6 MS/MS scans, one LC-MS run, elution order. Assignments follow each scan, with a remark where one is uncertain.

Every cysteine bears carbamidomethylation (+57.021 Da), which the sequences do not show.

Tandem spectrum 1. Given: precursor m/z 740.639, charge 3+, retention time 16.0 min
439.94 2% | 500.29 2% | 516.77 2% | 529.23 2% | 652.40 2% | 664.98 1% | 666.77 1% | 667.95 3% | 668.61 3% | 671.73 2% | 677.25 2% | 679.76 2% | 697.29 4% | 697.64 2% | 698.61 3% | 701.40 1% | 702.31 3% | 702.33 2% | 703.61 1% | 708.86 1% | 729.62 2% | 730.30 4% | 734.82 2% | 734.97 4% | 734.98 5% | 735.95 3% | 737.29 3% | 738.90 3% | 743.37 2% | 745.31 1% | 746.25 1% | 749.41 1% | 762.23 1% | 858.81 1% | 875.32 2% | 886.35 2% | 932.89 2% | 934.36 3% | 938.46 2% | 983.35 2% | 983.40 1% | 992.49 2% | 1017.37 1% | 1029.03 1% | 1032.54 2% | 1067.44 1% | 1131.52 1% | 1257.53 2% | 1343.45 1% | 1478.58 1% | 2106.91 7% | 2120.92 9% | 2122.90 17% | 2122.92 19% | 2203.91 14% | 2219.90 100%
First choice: MSHS[+79.9663]SSSDTDINEIHTNHK, very weak; alternatively MSHSS[+79.9663]SSDTDINEIHTNHK, very weak; alternatively MSHSSSS[+79.9663]DTDINEIHTNHK, very weak; alternatively MSHSSS[+79.9663]SDTDINEIHTNHK, very weak
Interpreted peaks for the leading candidate:
667.95	y17³⁺
671.73	b12²⁺
734.97	parent-NH3³⁺
749.41	y6
932.89	y16²⁺
992.49	y8
1017.37	b10-H3PO4
2219.90	parent

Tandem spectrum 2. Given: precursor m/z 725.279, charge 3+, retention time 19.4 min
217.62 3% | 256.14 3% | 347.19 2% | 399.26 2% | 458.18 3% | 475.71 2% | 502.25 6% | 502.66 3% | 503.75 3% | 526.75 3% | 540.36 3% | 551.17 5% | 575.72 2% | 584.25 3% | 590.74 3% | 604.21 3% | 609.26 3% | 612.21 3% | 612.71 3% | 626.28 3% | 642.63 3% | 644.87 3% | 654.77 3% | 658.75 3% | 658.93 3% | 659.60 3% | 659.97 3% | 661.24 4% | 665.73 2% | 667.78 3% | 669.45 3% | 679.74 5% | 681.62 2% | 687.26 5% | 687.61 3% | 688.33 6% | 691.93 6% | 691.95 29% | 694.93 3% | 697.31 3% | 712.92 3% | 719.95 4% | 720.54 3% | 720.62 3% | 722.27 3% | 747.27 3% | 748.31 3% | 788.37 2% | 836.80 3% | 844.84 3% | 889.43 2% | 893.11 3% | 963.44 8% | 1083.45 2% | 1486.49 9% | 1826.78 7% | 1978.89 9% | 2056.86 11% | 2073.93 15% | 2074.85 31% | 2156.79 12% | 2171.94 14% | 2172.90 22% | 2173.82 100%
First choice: RGHT[+79.9663]ASES[+79.9663]DEQQWPEEK, weak; alternatively RGHTAS[+79.9663]ES[+79.9663]DEQQWPEEK, very weak; alternatively RGHT[+79.9663]AS[+79.9663]ESDEQQWPEEK, very weak
Interpreted peaks for the leading candidate:
217.62	b4-H3PO4²⁺
502.25	y4
551.17	b9²⁺
679.74	b11²⁺
688.33	y5
836.80	b13²⁺
1486.49	b12
2173.82	parent

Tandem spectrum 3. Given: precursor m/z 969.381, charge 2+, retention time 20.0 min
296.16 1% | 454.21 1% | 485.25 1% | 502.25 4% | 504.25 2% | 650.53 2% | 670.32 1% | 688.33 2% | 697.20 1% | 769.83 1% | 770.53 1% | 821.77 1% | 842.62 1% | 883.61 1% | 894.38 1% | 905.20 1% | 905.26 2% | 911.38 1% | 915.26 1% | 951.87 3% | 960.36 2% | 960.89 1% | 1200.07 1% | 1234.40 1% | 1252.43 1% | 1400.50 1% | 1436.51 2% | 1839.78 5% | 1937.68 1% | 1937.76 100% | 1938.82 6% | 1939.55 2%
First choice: GHTASES[+79.9663]DEQQWPEEK, weak
Interpreted peaks:
454.21	b5
502.25	y4
670.32	y5-H2O
688.33	y5
960.36	parent-H2O²⁺
1436.51	b12
1937.76	parent

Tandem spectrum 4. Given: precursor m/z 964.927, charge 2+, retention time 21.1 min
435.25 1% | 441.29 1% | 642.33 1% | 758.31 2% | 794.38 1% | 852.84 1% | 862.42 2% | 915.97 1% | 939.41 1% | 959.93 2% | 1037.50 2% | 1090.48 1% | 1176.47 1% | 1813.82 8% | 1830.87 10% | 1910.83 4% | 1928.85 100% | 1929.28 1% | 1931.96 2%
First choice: DGPGLERS[+79.9663]PGEPGGAAPER, weak
Interpreted peaks:
794.38	b8-H3PO4
1037.50	y11
1813.82	y18
1928.85	parent

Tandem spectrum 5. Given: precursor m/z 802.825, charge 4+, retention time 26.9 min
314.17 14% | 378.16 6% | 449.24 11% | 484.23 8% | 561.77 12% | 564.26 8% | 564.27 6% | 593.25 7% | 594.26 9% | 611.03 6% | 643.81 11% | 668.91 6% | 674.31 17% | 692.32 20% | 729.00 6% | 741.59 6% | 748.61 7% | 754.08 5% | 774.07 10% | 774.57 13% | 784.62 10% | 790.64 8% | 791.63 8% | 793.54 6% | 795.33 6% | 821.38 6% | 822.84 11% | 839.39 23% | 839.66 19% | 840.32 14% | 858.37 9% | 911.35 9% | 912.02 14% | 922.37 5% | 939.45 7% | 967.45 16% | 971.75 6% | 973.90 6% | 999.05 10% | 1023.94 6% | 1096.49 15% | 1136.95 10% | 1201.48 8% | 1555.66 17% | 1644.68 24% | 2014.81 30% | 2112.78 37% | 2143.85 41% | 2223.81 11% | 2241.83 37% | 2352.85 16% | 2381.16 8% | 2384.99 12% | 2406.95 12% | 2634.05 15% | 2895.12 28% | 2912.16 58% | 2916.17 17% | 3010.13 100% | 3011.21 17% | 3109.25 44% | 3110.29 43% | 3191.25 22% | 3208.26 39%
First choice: VVDYSQFQES[+79.9663]DDADEDYGRDS[+79.9663]GPPTKK, very weak; alternatively VVDYSQFQES[+79.9663]DDADEDYGRDSGPPT[+79.9663]KK, very weak; alternatively VVDYSQFQES[+79.9663]DDADEDY[+79.9663]GRDSGPPTKK, very weak
Interpreted peaks for the leading candidate:
314.17	b3
561.77	y10²⁺
564.26	b5
674.31	b6-H2O
692.32	b6
790.64	y20³⁺
821.38	b7-H2O
822.84	y14²⁺
839.39	b7
839.66	y21³⁺
858.37	y15²⁺
911.35	y23³⁺
967.45	b8
1096.49	b9
1644.68	y14
2014.81	y18-H3PO4
2112.78	y18
2143.85	y19-H3PO4
2223.81	y19-H2O
2241.83	y19
2352.85	y20-NH3
2634.05	y23-H3PO4
2895.12	y24
2912.16	y25-H3PO4
3010.13	y25
3011.21	y26-H3PO4
3109.25	y26
3208.26	parent

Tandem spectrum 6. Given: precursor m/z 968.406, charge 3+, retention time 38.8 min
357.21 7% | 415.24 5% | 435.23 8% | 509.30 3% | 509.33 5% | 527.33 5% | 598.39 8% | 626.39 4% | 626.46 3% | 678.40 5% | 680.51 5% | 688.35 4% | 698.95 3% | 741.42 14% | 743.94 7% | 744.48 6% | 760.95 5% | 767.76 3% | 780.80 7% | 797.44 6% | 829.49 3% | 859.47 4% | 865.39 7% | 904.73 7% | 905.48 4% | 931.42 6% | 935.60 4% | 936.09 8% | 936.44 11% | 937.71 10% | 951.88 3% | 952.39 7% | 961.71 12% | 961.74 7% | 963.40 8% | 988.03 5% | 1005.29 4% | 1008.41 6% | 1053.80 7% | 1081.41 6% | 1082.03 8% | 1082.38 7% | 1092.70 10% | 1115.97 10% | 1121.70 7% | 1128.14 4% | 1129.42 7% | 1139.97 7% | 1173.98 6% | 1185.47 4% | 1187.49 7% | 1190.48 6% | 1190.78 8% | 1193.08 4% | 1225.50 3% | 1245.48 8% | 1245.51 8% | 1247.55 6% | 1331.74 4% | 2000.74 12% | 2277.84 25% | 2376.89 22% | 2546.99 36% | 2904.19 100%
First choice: GSLVGLVDYPDDEEEDEEEESS[+79.9663]PRK, weak; alternatively GSLVGLVDYPDDEEEDEEEES[+79.9663]SPRK, very weak
Interpreted peaks for the leading candidate:
357.21	b4
509.30	b6-H2O
527.33	b6
598.39	a7
626.39	b7
741.42	b8
1139.97	y19-H3PO4²⁺
1245.48	y20²⁺
2277.84	y18
2376.89	y19
2546.99	y21

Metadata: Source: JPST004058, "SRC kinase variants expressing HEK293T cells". Taxon: Homo sapiens. Cleavage enzyme: trypsin.